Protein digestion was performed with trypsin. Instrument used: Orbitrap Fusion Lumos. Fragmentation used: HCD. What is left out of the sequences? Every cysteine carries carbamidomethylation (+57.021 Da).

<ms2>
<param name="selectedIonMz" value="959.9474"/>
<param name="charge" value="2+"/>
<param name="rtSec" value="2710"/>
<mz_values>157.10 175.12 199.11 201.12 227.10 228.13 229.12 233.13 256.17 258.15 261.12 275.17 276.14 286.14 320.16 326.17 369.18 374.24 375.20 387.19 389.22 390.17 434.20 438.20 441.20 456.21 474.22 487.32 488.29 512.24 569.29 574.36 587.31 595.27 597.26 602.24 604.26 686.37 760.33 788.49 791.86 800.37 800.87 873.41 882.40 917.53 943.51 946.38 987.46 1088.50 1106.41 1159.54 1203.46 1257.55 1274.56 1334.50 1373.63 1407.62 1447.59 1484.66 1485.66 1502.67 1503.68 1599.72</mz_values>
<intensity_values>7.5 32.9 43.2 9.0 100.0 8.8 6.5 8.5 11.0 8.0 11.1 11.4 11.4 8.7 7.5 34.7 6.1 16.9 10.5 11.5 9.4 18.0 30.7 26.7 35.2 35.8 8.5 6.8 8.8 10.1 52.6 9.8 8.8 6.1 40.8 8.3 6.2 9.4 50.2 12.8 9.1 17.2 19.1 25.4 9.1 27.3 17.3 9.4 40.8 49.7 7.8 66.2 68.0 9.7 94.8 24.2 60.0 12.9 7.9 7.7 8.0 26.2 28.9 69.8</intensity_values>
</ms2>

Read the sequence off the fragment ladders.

Since the precursor at m/z 959.9474 has charge 2+, its neutral mass is 1917.880 Da.

With water plus a proton (19.018) as the starting point, the y ladder from the C-terminus reads:
y1 175.12: +156.10 = R
y? 434.20: +259.08 = possibly C(+57.02) + V, or M + Q (order not shown)
y? 597.26: +163.06 = Y
y? 760.33: +163.07 = Y
y? 873.41: +113.08 = L/I
y? 987.46: +114.05 = N
y? 1088.50: +101.04 = T
y? 1159.54: +71.04 = A
y? 1274.56: +115.02 = D
y? 1373.63: +99.07 = V
y? 1502.67: +129.04 = E
y? 1599.72: +97.05 = P
Spacing between the final y ion and MH+: 319.17 = possibly R + Y (order not shown)

The b ladder begins at 1.007 (a proton) and is read from the N-terminus:
b? 157.10: +156.09 = possibly R, or G + V (order not shown)
b? 320.16: +163.06 = Y

Partial sequence: <gap 156.09>YPEVDATNLYY<gap 259.08>R. Any L could be I.

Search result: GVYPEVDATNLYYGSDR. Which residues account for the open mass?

156.09 Da is GV, whose residues add up to 156.090.
259.08 Da is GSD, whose residues add up to 259.080.
Calculated mass 1917.874 Da; observed 1917.880 Da.

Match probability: 99%
Marked peaks: 175.12 (y1), 434.20 (y4), 597.26 (y5), 760.33 (y6), 873.41 (y7), 987.46 (y8), 1088.50 (y9), 1159.54 (y10), 1274.56 (y11), 1373.63 (y12), 1502.67 (y13), 1599.72 (y14), 800.37 (y14++), 157.10 (b2), 320.16 (b3), 1257.55 (y11-NH3), 1484.66 (y13-H2O), 791.86 (y14-NH3++), 199.11 (int(PE-CO)), 201.12 (int(EV-CO)), 227.10 (int(PE)), 228.13 (int(NL)), 229.12 (int(EV)), 233.13 (int(YP-CO)), 261.12 (int(YP)), 286.14 (int(VDA)), 326.17 (int(PEV)), 387.19 (int(VDAT)), 390.17 (int(YPE)), 441.20 (int(PEVD)), 512.24 (int(PEVDA)), 800.87 (y14++ 13C), 1485.66 (y13-H2O 13C), 1503.68 (y13 13C)